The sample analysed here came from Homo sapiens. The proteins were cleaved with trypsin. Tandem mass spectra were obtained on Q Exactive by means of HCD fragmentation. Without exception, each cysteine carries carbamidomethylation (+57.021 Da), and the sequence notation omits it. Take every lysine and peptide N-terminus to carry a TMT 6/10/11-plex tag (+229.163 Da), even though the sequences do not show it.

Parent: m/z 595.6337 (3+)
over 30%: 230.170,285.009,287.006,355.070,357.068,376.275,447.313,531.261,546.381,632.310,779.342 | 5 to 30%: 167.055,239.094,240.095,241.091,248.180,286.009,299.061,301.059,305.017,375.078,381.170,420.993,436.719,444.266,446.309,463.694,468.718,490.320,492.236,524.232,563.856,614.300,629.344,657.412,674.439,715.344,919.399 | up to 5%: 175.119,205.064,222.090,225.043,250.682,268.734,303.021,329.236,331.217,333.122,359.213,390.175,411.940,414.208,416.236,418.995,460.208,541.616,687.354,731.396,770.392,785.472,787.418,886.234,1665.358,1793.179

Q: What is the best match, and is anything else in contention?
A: EGDTM(ox)M(ox)GQQVAK - high, 99%

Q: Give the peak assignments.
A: 230.170 = tag ion, 331.217 = a1, 333.122 = int. M(ox)GQ, 359.213 = b1, 376.275 = y1, 416.236 = b2, 447.313 = y2, 531.261 = b3, 546.381 = y3, 614.300 = b4-H2O, 632.310 = b4, 657.412 = y4-NH3, 674.439 = y4, 715.344 = b5-CH4SO, 779.342 = b5, 785.472 = y5-NH3, 919.399 = b7-CH4SO

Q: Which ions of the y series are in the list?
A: y1, y2, y3 and y4.

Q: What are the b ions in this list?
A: b1, b2, b3, b4 and b5.

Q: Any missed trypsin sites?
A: It has none.